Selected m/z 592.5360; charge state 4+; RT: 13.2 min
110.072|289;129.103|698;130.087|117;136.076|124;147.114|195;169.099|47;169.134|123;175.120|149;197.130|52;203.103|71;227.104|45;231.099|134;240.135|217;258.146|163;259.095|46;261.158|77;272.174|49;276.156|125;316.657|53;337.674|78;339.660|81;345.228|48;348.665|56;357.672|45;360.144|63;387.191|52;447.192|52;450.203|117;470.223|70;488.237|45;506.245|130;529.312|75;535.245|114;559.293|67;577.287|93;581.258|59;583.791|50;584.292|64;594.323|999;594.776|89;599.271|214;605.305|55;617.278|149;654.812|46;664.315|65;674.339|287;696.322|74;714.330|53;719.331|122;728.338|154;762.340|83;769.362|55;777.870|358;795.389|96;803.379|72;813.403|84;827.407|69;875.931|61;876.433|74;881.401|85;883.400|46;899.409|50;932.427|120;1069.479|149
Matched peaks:
147.11,y1
276.16,y2
203.10,y3 2+
506.25,y4
577.29,y5
674.34,y6
337.67,y6 2+
803.38,y7
932.43,y8
1069.48,y9
535.25,y9 2+
728.34,y12 2+
777.87,y13 2+
827.41,y14 2+
875.93,y15 2+
584.29,y15 3+
258.15,b2
488.24,b4
617.28,b5
714.33,b6
357.67,b6 2+
813.40,b7
129.10,y1-H2O
130.09,y1-NH3
387.19,y3-H2O
654.81,y11-H2O 2+
719.33,y12-H2O 2+
769.36,y13-NH3 2+
240.14,b2-H2O
470.22,b4-H2O
599.27,b5-H2O
696.32,b6-H2O
348.67,b6-H2O 2+
795.39,b7-H2O
169.10,int PA
169.13,int PV-CO
197.13,int PV
227.10,int EP
231.10,int TE
259.10,int EE
360.14,int TEE
110.07,H immonium
876.43,y15 2+ M+1
Proposed peptide: EKTEEPVVEEKHEEPATEEK (confidence 99%)
Theoretical neutral mass: 2366.1125 Da | Mass error: +1.0 ppm | Observed mass: 2366.115 Da | Residues whose order the peaks leave open: E1-K2, T3-E4, E9-K11

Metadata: Digested with trypsin. For these spectra the fragmentation method was HCD.